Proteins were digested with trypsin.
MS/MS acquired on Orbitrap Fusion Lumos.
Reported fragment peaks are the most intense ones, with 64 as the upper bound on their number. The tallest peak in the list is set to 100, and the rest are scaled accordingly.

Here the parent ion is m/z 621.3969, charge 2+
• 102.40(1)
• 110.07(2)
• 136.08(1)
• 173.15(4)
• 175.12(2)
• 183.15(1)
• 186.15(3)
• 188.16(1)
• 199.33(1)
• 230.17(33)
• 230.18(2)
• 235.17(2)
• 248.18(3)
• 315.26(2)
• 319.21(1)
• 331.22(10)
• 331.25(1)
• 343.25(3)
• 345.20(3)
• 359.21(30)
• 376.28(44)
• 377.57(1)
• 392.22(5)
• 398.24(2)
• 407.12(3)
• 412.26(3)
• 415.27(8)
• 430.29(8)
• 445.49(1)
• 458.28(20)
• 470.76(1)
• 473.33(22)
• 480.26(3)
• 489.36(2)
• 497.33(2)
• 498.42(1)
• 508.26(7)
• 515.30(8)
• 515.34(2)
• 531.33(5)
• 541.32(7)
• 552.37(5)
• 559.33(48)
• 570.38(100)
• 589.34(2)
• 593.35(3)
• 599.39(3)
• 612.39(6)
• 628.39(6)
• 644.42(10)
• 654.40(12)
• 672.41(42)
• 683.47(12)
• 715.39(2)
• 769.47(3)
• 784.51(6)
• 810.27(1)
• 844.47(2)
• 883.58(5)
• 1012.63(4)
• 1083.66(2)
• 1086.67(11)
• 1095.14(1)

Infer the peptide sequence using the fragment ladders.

The neutral mass calculated from the precursor m/z 621.3969 and charge 2+ is 1240.779 Da.

The y series goes from the C-terminus, and its starting value is water plus a proton (19.018):
y1 376.28: +357.26 = K(+229.16)
y2 473.33: +97.05 = P
y3 570.38: +97.05 = P
y4 683.47: +113.09 = L/I
y5 784.51: +101.04 = T
y6 883.58: +99.07 = V
Subtracting the last y ion from MH+: 358.21 = E with the terminal +229.16

For the b series, read from the N-terminus and start from a proton (1.007):
b1 359.21: +358.20 = E with the terminal +229.16
b2 458.28: +99.07 = V
b3 559.33: +101.05 = T
b4 672.41: +113.08 = L/I
b5 769.47: +97.06 = P
The gap from the last b ion to the whole peptide (MH+, less water) is 454.31, which corresponds to possibly K(+229.16) + P (order not shown)

The match is the peptide [TMT6plex]-EVTLPPK[TMT6plex]. Its calculated mass is 1240.780 Da. Note that the steps do not separate L from I.

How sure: 0.99
Assigned peaks: {"230.17": "tag ion", "331.22": "a1", "359.21": "b1", "376.28": "y1", "430.29": "a2", "458.28": "b2", "473.33": "y2", "531.33": "a3", "541.32": "b3-H2O", "552.37": "y3-H2O", "559.33": "b3", "570.38": "y3", "612.39": "precursor-H2O++", "644.42": "a4", "654.40": "b4-H2O", "672.41": "b4", "683.47": "y4", "769.47": "b5", "784.51": "y5", "883.58": "y6"}